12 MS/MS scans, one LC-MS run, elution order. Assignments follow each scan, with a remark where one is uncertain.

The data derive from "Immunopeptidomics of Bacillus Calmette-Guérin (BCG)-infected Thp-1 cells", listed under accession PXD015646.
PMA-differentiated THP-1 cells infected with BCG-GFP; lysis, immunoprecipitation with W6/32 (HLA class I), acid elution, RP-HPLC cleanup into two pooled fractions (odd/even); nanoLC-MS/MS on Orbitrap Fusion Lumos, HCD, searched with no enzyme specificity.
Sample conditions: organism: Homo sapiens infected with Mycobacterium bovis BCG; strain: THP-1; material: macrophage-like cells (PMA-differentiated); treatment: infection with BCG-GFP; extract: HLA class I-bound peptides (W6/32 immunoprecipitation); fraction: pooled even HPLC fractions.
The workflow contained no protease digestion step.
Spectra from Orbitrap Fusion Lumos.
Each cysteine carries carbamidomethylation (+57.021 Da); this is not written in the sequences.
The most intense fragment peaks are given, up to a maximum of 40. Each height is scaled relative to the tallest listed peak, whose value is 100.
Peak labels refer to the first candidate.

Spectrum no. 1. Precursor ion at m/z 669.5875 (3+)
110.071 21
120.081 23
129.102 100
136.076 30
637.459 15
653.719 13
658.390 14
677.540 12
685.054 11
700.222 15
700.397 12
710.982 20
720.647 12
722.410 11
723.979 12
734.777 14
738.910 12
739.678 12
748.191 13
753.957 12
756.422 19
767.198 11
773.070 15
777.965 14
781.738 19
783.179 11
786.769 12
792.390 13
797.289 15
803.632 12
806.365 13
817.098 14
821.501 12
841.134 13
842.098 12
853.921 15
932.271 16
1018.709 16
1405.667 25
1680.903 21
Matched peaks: no ion series assigned
Suggested sequence: unknown

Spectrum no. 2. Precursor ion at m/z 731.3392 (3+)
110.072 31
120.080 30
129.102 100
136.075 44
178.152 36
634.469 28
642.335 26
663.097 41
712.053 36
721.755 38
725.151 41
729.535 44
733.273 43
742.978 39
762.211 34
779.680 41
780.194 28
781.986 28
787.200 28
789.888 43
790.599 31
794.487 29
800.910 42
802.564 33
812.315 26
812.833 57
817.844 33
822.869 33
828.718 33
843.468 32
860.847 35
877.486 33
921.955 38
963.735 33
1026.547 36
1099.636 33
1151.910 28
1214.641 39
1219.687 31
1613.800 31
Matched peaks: no ion series assigned
Suggested sequence: unidentified

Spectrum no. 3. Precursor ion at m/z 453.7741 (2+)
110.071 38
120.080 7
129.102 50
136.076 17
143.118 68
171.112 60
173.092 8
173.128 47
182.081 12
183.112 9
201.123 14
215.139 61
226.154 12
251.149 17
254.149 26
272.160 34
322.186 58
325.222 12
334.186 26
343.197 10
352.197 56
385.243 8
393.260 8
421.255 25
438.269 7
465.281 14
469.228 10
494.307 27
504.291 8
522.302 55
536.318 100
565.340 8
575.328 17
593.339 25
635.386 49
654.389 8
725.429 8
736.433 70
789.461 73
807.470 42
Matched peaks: immonium H = 110.071, a2 = 173.128, b2-18 = 183.112, b2 = 201.123, y2 = 215.139, y3-18 = 254.149, y3 = 272.160, internal LHA = 322.186, y4 = 385.243, a5 = 494.307, b5-18 = 504.291, b5 = 522.302, y6 = 593.339, b6 = 635.386, b8 = 789.461
Suggested sequence: SLLHALGPV
Confidence: 95%
Explained intensity: 44%
Cleavages seen: 6 of 8
Source protein: Uncharacterized protein KIAA0232 (KIAA0232, Q92628)
Residues whose order the peaks leave open: S1-L2, H4-A5

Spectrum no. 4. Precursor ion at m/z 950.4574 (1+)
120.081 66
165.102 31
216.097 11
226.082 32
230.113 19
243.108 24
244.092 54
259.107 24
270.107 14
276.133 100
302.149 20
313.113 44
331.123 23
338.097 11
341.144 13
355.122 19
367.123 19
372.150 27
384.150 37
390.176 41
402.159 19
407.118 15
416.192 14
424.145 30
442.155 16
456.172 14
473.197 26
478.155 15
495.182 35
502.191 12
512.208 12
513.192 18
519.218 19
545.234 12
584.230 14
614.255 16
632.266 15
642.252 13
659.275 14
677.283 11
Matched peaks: immonium F = 120.081, b2 = 276.133, internal QNE = 372.150, b3 = 390.176, internal NETG = 402.159, internal QNET = 473.197, b4-17 = 502.191, b4 = 519.218, b6-18 = 659.275, b6 = 677.283
Suggested sequence: FQNETGIAA
Confidence: 70%
Lower-ranked matches: FQNESAAAL 20%
More than one sequence is compatible with the scan.

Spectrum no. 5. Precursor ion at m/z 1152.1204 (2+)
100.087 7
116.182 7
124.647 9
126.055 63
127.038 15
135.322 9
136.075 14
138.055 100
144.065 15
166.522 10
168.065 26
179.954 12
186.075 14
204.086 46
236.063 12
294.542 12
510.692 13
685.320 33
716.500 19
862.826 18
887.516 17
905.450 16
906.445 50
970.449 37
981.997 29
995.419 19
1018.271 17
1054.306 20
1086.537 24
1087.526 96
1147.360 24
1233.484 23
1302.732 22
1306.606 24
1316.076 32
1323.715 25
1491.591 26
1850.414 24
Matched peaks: no ion series assigned
Suggested sequence: unknown

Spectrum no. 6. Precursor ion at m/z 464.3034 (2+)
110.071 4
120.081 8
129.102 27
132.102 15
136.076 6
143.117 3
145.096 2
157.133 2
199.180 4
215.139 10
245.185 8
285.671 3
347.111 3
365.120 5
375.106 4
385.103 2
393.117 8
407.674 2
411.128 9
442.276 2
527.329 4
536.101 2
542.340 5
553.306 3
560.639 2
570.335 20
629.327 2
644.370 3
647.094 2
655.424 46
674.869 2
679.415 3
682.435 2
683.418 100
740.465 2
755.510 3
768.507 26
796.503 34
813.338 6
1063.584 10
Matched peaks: no ion series assigned
Suggested sequence: unassigned

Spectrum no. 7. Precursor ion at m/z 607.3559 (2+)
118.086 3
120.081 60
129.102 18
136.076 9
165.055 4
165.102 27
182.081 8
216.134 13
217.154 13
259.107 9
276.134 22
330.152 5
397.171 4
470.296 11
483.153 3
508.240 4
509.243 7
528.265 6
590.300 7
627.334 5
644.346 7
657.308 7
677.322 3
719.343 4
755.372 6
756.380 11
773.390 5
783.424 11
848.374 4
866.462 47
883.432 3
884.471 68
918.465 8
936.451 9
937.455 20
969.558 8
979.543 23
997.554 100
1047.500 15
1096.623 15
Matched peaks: y1 = 118.086, y2 = 217.154, b4 = 470.296, internal PSETL = 528.265, internal PSETLV = 627.334, b7 = 783.424, b8-18 = 866.462, b8 = 884.471, a9 = 969.558, b9-18 = 979.543, b9 = 997.554, b10 = 1096.623
Suggested sequence: KVLEPSETLVV
Confidence: 95%
Explained intensity: 51%
Cleavages seen: 5 of 10
Source protein: Protein SON (SON, P18583)
Residues whose order the peaks leave open: K1-E4, P5-E7

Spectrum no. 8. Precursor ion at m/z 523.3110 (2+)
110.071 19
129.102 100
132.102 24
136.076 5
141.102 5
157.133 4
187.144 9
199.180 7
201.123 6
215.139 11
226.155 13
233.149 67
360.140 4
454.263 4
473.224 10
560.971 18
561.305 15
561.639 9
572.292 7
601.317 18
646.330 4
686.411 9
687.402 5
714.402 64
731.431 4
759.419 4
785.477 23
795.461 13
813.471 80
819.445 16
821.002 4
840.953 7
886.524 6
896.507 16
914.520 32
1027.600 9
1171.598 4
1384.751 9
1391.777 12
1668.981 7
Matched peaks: y1 = 132.102, a2 = 187.144, internal VT = 201.123, b2 = 215.139, y2 = 233.149, b4-18 = 454.263, b5 = 601.317, a6 = 686.411, b6 = 714.402, a7 = 785.477, b7-18 = 795.461, b7 = 813.471, a8 = 886.524, b8-18 = 896.507, b8 = 914.520
Suggested sequence: TLEKELVTL
Confidence: 90%
Explained intensity: 56%
Cleavages seen: 5 of 8
Source protein: Fanconi anemia group B protein (FANCB, Q8NB91)
Residues whose order the peaks leave open: T1-L2, E3-E5

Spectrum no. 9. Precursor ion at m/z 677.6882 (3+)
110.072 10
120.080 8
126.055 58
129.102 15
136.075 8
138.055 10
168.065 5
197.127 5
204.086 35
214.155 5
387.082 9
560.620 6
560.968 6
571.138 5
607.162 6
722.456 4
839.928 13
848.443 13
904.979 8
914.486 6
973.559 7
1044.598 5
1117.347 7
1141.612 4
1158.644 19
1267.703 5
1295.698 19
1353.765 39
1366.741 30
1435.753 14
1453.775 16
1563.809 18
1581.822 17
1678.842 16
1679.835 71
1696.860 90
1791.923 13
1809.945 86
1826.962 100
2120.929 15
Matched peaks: no ion series assigned
Suggested sequence: unidentified

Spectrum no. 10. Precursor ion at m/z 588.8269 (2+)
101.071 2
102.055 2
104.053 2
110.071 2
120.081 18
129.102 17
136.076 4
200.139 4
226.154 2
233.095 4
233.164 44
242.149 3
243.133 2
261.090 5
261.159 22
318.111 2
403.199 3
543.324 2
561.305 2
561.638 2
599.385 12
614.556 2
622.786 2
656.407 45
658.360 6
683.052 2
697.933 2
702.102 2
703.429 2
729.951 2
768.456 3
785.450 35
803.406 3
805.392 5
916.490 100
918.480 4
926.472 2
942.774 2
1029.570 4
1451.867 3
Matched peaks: immonium E = 102.055, immonium M = 104.053, immonium F = 120.081, internal ME-28 = 233.095, a2 = 233.164, internal ME = 261.090, b2 = 261.159, internal MEG = 318.111, y5 = 599.385, y6 = 656.407, y7 = 785.450, y8 = 916.490, y9 = 1029.570
Suggested sequence: FIMEGPLTRI
Confidence: 95%
Explained intensity: 77%
Cleavages seen: 5 of 9
Source protein: Son of sevenless homolog 2 (SOS2, Q07890)
Residues whose order the peaks leave open: P6-I10

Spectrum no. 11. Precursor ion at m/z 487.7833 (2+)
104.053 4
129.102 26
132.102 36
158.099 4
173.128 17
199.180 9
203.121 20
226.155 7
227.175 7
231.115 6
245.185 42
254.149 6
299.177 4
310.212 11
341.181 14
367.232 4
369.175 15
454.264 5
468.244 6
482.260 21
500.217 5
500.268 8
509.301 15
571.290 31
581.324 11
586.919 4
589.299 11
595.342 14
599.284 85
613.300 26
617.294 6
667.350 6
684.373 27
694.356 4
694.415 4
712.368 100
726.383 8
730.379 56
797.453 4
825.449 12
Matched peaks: no ion series assigned
Suggested sequence: no peptide assigned

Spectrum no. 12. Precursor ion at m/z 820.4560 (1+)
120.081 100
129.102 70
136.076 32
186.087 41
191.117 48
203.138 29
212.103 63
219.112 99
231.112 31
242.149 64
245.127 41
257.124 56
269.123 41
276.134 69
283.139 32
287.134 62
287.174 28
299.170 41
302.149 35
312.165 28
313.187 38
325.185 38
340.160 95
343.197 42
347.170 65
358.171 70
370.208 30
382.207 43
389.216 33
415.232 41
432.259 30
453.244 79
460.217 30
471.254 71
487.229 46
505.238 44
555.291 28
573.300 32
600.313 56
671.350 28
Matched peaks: immonium F = 120.081, internal GAG = 186.087, a2 = 191.117, y2 = 203.138, b2 = 219.112, internal ALG = 242.149, internal GAGT = 287.134, internal LGAG = 299.170, internal ALGA = 313.187, y4-18 = 343.197, b4 = 389.216, y6-18 = 471.254, b7-18 = 600.313, b8-18 = 671.350
Suggested sequence: FALGAGTAL
Confidence: 90%
Lower-ranked matches: ATGLGAFLA 10%
More than one sequence is compatible with the scan.
Explained intensity: 39%
Cleavages seen: 3 of 8
Source protein: NADPH-dependent 3-demethoxyubiquinone 3-hydroxylase, mitochondrial (COQ7, Q99807)
Residues whose order the peaks leave open: F1-A2, L3-G4, A5-T7, A8-L9